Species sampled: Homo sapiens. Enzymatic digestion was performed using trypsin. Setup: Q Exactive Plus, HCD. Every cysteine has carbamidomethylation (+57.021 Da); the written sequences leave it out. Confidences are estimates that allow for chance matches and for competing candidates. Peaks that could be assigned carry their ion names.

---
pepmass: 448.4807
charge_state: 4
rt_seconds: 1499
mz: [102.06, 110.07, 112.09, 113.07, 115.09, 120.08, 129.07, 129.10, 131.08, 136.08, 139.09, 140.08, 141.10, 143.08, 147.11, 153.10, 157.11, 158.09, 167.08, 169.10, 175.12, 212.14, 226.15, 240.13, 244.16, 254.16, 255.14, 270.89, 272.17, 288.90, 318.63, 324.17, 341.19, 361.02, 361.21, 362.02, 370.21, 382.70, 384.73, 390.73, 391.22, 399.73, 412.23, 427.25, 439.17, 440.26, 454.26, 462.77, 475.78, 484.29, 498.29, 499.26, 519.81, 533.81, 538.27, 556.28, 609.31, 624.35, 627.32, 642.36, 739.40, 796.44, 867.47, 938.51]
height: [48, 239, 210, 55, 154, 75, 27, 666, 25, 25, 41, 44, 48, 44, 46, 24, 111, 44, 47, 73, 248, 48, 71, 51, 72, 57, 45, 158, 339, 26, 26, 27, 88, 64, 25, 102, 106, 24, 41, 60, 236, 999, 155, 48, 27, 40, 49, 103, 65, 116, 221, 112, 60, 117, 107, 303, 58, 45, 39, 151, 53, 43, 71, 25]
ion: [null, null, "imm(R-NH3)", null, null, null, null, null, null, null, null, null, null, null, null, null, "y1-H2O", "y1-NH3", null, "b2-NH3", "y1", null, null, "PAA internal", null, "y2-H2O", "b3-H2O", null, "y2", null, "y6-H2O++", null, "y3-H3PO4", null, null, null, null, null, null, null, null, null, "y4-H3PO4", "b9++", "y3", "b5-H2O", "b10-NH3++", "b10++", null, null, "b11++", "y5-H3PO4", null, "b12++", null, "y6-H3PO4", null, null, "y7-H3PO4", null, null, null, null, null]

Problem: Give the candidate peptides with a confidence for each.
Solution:
1) KGSGKRPAAAAAAGSAS(ph)PR - 99%

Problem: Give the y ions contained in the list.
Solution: y1, y2 and y3.